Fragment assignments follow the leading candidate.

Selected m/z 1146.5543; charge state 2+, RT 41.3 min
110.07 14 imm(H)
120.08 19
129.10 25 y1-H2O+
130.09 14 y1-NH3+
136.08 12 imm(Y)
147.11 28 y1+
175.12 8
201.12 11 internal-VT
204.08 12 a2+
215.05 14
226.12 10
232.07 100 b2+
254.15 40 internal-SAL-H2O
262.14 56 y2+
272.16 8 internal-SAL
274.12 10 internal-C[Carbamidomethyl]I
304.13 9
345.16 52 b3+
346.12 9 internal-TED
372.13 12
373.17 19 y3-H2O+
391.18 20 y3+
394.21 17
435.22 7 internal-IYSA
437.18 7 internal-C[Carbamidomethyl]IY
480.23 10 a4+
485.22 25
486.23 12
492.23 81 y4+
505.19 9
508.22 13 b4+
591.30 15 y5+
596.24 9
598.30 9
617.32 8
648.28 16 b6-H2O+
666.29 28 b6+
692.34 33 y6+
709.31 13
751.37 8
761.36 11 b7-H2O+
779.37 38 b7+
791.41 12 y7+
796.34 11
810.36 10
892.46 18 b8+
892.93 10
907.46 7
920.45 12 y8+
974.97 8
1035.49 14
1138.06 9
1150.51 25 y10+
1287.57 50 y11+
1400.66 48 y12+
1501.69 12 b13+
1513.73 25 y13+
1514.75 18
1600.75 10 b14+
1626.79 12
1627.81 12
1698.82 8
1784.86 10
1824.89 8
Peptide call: AC[Carbamidomethyl]IYSALILHDDEVTVTEDK 0.99
Molecular formula: C99H158N24O36S | Monoisotopic mass: 2291.0991 Da | Mass error: -2.2 ppm | Explained intensity: 74% | Bonds covered: 16 of 19 | Protein: Large ribosomal subunit protein P1 (RPLP1, P05386) | Precursor neutral mass: 2291.094 Da | Stretches of unproven order: A1-C2, S5-A6

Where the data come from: Sample from Homo sapiens. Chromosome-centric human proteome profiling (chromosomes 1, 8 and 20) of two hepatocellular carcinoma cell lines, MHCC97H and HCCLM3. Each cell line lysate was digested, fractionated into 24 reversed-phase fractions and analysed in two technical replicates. Conditions of this sample: run type: fraction series; strain: MHCC97H; material: cells; health: hepatocellular carcinoma; method: Q Exactive, data-dependent LC-MS/MS. Fragmentation mode: HCD.